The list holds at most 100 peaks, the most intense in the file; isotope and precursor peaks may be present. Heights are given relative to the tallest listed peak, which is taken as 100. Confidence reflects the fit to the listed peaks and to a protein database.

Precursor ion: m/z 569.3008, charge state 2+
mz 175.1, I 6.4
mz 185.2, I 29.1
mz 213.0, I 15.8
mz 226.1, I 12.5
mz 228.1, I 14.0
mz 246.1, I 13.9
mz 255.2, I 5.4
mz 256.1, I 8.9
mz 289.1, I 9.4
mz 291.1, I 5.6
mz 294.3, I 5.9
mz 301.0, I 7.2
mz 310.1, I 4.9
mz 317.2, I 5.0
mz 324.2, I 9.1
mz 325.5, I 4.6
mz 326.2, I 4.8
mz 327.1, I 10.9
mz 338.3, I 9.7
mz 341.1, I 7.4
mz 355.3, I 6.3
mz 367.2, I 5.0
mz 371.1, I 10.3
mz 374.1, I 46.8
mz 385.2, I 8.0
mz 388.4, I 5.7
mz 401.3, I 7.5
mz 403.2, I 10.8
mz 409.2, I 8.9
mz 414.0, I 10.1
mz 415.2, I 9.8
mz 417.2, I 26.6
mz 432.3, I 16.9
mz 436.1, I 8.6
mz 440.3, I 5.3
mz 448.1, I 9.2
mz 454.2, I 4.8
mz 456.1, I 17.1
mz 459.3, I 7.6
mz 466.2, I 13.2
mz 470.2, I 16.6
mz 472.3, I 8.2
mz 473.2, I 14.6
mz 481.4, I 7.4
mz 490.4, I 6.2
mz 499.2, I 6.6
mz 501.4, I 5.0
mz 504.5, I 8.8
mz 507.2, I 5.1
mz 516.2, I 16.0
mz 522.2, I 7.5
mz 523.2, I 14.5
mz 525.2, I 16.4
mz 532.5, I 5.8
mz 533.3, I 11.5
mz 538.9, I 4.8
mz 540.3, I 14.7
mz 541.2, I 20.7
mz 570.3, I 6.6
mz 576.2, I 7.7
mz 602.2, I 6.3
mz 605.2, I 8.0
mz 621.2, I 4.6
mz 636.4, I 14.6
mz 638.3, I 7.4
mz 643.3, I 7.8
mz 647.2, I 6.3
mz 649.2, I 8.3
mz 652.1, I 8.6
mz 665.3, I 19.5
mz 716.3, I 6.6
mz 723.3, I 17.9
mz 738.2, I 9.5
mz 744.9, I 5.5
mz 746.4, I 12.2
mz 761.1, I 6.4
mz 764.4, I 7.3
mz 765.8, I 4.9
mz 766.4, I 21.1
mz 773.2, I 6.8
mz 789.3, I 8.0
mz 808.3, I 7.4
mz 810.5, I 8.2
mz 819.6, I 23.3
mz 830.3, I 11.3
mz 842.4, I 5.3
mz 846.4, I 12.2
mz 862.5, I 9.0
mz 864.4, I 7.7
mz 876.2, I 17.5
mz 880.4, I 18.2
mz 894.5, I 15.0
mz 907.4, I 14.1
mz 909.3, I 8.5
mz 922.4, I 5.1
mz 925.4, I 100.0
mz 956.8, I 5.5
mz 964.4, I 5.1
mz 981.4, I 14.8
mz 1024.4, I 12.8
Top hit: LVDSSYVGAAR
Conf.: secure, 99%
Chemical formula: C49H80N14O17
Precursor mass error: +3.9 ppm
Share of listed intensity explained: 33%
Backbone bonds with an ion: 10 of 10
Order not fixed by the main ion series: none
Fragment annotation: 175.1: y1, 246.1: y2, 317.2: y3, 374.1: y4, 473.2: y5, 636.4: y6, 723.3: y7, 810.5: y8, 925.4: y9, 1024.4: y10, 213.0: b2, 415.2: b4, 665.3: b6, 764.4: b7, 228.1: y2-18, 907.4: y9-18, 310.1: b3-18, 647.2: b6-18, 185.2: a2, 864.4: a9

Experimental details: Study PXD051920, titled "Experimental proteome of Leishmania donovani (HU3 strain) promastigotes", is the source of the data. Source organism: Leishmania donovani. Experimental condition: strain: HU3; material: promastigote cells; time: mid-logarithmic growth phase; medium: RPMI with 10% fetal bovine serum and hemin. Proteins were digested with trypsin. Instrument of acquisition: LTQ Orbitrap Velos. Fragment m/z values are accurate only to about 0.5.